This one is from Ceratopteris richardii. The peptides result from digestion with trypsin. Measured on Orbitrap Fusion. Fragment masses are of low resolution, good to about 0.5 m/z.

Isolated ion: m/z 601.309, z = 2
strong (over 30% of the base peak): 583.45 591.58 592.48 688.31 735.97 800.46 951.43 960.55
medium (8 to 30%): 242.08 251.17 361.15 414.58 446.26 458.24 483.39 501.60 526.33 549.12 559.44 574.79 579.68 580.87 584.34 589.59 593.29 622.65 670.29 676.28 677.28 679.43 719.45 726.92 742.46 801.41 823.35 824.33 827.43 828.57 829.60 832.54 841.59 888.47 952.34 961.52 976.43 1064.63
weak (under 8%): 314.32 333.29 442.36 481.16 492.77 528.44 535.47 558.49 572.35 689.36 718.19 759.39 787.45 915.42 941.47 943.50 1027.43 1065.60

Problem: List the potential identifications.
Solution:
1. HLQFPAFADR (confidence 99%)

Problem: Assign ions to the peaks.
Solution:
ion	m/z
b2	251.17
y3 or b3-H2O	361.15
b4	526.33
precursor-H2O++	592.48
y6	676.28
y7	823.35
y7 M+1	824.33
y8	951.43
y8 M+1	952.34
b9	1027.43
y9	1064.63
y9 M+1	1065.60

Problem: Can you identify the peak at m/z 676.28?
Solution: That peak, m/z 676.28, is y6: the last 6 residues (PAFADR), charge 1+.

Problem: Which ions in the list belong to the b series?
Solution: b2, b4 and b9.

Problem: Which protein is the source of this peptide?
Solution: Isopropylmalate dehydrogenase-like domain-containing protein (KP509_20G066100, A0A8T2SJX8), residues 342 to 351.